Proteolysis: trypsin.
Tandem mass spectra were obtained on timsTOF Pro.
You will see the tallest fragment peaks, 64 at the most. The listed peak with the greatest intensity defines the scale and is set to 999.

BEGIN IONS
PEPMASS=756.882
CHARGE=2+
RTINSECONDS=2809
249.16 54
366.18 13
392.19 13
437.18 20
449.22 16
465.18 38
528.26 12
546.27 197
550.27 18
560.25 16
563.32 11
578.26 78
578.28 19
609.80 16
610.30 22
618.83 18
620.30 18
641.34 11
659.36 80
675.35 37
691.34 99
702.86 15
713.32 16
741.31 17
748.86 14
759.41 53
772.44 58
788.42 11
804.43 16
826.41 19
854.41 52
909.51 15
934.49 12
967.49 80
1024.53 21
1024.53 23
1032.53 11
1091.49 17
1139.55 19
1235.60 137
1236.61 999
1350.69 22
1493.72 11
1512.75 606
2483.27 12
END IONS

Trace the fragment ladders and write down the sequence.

The precursor ion (m/z 756.882, charge 2+) has a neutral mass of 1511.749 Da.

Here is the y series, read from the C-terminus and starting from water plus a proton (19.018):
y(n) 392.19: +373.17 = an open gap
y(n) 449.22: +57.03 = G
y(n) 546.27: +97.05 = P
y(n) 659.36: +113.09 = L/I
y(n) 772.44: +113.08 = L/I
y(n) 909.51: +137.07 = H
y(n) 1024.53: +115.02 = D
y(n) 1139.55: +115.02 = D
y(n) 1236.61: +97.06 = P
How far from the last y ion to MH+? 276.15 = a gap that may be L/I + Y (this step gives no order)

Reading from the N-terminal end, the b series starts at a proton (1.007):
b(n) 741.31: +740.30 = an open gap
b(n) 854.41: +113.10 = L/I
b(n) 967.49: +113.08 = L/I
b(n) 1235.60: +268.11 = a gap that may be H + M (this step gives no order)
Subtracting water and the last b ion from MH+: 259.15 = a gap that may be K + M (this step gives no order)

b 1235.60 plus y 392.19 differs from the neutral mass plus two protons by 114.03 = N

Partial sequence: <gap 276.15>PDDHLLPGN<gap 259.15>. L is written for L/I.

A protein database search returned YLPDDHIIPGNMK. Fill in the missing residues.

The gap of 276.15 is YL, calculated 276.147.
The gap of 259.15 is MK, calculated 259.135.
Its calculated mass is 1511.744 Da, and the precursor gives 1511.749.

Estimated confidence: 0.99
Assignments:
- y3, 392.19
- y4, 449.22
- y5, 546.27
- y6, 659.36
- y7, 772.44
- y8, 909.51
- y9, 1024.53
- y10, 1139.55
- y11, 1236.61
- y12^2+, 675.35
- b6, 741.31
- b7, 854.41
- b8, 967.49
- b11, 1235.60
- y11-NH3^2+, 610.30
- b11-NH3^2+, 609.80
- a2, 249.16
- a7, 826.41
- precursor, 1512.75
- int. DHI, 366.18
- int. PDDH, 465.18
- int. PDDHI, 578.26
- int. PDDHII, 691.34